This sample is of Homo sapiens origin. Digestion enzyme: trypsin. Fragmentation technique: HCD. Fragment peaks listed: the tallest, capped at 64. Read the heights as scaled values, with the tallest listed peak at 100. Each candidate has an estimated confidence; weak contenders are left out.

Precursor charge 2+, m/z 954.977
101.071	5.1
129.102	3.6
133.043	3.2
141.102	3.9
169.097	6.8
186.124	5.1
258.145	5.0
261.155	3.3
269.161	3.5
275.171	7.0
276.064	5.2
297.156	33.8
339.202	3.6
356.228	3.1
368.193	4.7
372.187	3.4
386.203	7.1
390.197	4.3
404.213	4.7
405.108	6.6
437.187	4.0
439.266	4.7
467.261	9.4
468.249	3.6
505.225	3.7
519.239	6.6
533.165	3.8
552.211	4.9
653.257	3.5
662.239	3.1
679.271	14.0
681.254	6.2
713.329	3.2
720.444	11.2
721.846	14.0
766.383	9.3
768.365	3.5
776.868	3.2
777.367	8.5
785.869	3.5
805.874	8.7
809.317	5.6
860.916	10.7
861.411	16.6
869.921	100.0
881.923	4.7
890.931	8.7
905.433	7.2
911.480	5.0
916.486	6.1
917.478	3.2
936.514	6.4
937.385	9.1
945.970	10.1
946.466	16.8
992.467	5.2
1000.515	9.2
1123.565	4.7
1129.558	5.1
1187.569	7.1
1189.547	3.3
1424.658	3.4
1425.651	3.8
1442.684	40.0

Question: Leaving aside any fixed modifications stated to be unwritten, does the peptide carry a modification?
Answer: Negative.

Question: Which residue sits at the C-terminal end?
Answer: Lysine, i.e. K.

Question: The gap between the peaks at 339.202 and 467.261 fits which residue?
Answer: Peak-to-peak difference 128.059; matches glutamine (Q), residue mass 128.059.

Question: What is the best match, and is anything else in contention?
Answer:
* VAPAQPSEEGPGRKDENK - 99%

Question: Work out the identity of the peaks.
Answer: 101.071 immonium Q | 129.102 y1-H2O | 141.102 internal AP-CO | 169.097 internal AP | 261.155 y2 | 297.156 internal PAQ | 339.202 b4 | 368.193 internal APAQ | 372.187 y3-H2O | 390.197 y3 | 439.266 a5 | 467.261 b5 | 505.225 y4 | 713.329 y13-NH3²⁺ | 721.846 y13²⁺ | 776.868 y14-H2O²⁺ | 777.367 y14-NH3²⁺ | 785.869 y14²⁺ | 860.916 y16-H2O²⁺ | 861.411 y16-NH3²⁺ | 869.921 y16²⁺ | 881.923 b17²⁺ | 905.433 y17²⁺ | 945.970 p-H2O²⁺ | 946.466 p-NH3²⁺ | 1000.515 y9 | 1129.558 y10 | 1425.651 y13-NH3 | 1442.684 y13

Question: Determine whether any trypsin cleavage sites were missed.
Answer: 2 in total, after R13 and K14.

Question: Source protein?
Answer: Eukaryotic translation initiation factor 4B (EIF4B, P23588), residues 512 to 529.

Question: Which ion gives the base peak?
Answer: That peak, m/z 869.921, is y16²⁺: the last 16 residues (PAQPSEEGPGRKDENK), charge 2+.